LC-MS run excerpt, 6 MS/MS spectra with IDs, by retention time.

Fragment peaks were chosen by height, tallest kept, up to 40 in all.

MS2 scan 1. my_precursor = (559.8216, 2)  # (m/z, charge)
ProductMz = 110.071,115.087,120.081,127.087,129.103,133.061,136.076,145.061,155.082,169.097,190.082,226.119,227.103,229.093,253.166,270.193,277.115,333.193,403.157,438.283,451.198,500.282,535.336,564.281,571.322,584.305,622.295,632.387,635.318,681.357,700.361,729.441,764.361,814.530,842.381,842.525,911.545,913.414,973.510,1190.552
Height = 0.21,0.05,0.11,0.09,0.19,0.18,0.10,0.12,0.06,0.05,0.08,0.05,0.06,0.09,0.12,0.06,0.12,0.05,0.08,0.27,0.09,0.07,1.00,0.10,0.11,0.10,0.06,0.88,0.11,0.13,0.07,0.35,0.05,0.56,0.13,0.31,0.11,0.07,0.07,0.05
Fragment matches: {"133.06": "y2+", "190.08": "y3+", "277.12": "y4+", "584.31": "y7+", "681.36": "y8+", "270.19": "b2+", "438.28": "b4+", "535.34": "b5+", "632.39": "b6+", "729.44": "b7+", "842.53": "b8+", "253.17": "b2-NH3+", "911.55": "b9-H2O+", "814.53": "a8+", "145.06": "internal SG", "169.10": "internal PA"}
Proposed peptide: LRPAPPPISGGG
Chance of being right: 99%

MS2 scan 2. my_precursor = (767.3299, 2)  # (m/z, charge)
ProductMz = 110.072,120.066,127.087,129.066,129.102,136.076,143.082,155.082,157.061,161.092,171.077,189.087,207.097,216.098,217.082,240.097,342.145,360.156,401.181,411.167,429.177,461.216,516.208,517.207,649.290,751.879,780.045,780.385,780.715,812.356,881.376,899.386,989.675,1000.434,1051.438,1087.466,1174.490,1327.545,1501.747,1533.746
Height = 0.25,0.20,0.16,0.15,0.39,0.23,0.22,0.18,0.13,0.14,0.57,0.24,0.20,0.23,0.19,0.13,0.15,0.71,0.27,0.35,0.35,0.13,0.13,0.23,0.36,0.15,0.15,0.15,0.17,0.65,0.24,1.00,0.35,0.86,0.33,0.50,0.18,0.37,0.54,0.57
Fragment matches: {"120.07": "y1+", "207.10": "y2+", "649.29": "y6+", "812.36": "y7+", "899.39": "y8+", "1000.43": "y9+", "1087.47": "y10+", "1174.49": "y11+", "360.16": "b3+", "1327.55": "b12+", "189.09": "y2-H2O+", "881.38": "y8-H2O+", "342.15": "b3-H2O+", "429.18": "b4-H2O+", "516.21": "b5-H2O+", "136.08": "immonium Y"}
Proposed peptide: (-17.03)-QFTSSTSYNRGDST
Chance of being right: 99%

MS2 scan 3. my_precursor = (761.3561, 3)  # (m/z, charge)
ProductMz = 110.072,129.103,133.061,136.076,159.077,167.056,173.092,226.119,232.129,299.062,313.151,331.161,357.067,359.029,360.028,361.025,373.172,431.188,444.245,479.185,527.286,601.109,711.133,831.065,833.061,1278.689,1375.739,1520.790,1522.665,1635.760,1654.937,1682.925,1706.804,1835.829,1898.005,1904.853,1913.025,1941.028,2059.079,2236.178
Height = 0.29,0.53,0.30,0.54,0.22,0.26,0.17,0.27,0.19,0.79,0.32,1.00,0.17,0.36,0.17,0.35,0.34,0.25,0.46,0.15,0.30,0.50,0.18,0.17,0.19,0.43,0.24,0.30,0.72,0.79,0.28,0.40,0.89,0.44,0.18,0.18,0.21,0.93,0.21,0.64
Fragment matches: {"133.06": "y1+", "232.13": "y2+", "1522.67": "b13+", "1635.76": "b14+", "1706.80": "b15+", "1835.83": "b16+", "1904.85": "b17-H2O+", "110.07": "immonium H"}
Proposed peptide: VQHELDEAEERADIAESQVN
Chance of being right: 90%

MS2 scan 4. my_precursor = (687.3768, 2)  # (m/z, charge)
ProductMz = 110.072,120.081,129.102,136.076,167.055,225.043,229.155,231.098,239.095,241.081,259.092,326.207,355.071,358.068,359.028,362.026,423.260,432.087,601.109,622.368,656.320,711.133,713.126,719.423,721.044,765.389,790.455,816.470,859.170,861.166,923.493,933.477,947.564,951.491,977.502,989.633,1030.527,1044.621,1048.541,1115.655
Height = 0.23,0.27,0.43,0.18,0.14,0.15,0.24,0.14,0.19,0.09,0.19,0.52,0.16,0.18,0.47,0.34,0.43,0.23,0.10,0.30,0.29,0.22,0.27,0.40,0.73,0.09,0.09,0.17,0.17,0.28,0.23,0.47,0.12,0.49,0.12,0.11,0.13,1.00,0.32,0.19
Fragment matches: {"229.16": "y2+", "326.21": "y3+", "423.26": "y4+", "947.56": "y9+", "1044.62": "y10+", "1115.66": "y11+", "259.09": "b2+", "951.49": "b9+", "1048.54": "b10+", "241.08": "b2-H2O+", "765.39": "b7-H2O+", "933.48": "b9-H2O+", "1030.53": "b10-H2O+", "231.10": "a2+", "923.49": "a9+", "622.37": "internal PSLRPA"}
Proposed peptide: EEAPSLRPAPPPI
Chance of being right: 99%

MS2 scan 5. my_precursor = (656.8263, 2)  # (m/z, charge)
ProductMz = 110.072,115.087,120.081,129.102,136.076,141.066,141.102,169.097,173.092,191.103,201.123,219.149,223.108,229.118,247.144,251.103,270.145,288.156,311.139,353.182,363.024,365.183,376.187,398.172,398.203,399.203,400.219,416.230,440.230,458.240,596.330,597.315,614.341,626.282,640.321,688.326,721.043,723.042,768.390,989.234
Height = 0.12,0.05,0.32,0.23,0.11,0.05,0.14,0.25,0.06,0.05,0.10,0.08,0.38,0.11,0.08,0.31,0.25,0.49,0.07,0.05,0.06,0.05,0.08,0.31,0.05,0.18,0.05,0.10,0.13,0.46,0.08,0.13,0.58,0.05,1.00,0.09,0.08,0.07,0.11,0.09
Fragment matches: {"191.10": "y2+", "288.16": "y3+", "251.10": "b2+", "398.17": "b3+", "626.28": "b5+", "173.09": "y2-H2O+", "270.15": "y3-H2O+", "398.20": "y4-H2O+", "223.11": "a2+", "376.19": "internal FVE", "400.22": "internal LGTQ", "120.08": "immonium F", "136.08": "immonium Y"}
Proposed peptide: SYFVELGTQPAT
Chance of being right: 90%

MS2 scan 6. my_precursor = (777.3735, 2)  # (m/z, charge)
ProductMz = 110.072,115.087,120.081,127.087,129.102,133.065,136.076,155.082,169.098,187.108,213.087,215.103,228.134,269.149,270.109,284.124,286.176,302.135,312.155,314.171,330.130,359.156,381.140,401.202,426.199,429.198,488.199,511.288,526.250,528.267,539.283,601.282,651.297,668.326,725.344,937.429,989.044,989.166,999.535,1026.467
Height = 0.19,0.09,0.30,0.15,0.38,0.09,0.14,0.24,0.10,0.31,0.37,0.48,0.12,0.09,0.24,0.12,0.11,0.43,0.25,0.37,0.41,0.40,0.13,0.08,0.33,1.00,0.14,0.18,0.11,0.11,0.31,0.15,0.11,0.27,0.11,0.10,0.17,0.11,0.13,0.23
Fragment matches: {"302.14": "y3+", "359.16": "y4+", "488.20": "y5+", "601.28": "y6+", "1026.47": "y10+", "215.10": "b2+", "314.17": "b3+", "429.20": "b4+", "528.27": "b5+", "284.12": "y3-H2O+", "187.11": "a2+", "286.18": "a3+", "401.20": "a4+", "127.09": "internal GP-CO", "155.08": "internal GP", "213.09": "internal PD", "228.13": "internal NI", "270.11": "internal GPD", "312.16": "internal DVP", "330.13": "internal DVD", "426.20": "internal PDVN", "539.28": "internal PDVNI", "668.33": "internal PDVNIE"}
Proposed peptide: VDVDVPDVNIEGPDA
Chance of being right: 99%

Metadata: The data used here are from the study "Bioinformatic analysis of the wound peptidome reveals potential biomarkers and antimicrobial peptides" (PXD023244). The sample is from Homo sapiens. Wound fluid mixed with 8 M urea plus RapiGest, 30 kDa cut-off filtration, filtrate peptides analysed by C18 nanoLC-MS/MS on Orbitrap Fusion or Q Exactive HF-X, top-20 data-dependent acquisition, label free. Experimental condition: material: wound fluid; method: Q Exactive HF-X, label free, data-dependent acquisition. Enzyme field: none; sample not digested.